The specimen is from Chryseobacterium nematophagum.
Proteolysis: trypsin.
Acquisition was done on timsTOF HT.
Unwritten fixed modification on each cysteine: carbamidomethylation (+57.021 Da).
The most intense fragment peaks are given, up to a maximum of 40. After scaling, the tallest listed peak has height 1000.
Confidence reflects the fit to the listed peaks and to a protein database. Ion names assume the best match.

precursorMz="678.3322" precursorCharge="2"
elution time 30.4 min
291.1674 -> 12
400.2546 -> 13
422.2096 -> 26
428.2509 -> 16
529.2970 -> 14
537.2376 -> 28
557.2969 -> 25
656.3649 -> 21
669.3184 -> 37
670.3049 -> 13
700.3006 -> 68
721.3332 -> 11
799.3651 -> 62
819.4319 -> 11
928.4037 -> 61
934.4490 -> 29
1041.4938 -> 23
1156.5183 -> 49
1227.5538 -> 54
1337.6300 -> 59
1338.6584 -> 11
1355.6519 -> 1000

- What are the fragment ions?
  291.1674 y3+
400.2546 a4+
422.2096 y4+
428.2509 b4+
529.2970 a5+
537.2376 y5+
557.2969 b5+
656.3649 b6+
669.3184 p-H2O++
700.3006 y6+
799.3651 y7+
819.4319 b7+
928.4037 y8+
934.4490 b8+
1041.4938 y9+
1156.5183 y10+
1227.5538 y11+
1355.6519 p+

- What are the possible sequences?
  KADIEVYDMSGK
Confidence: 0.99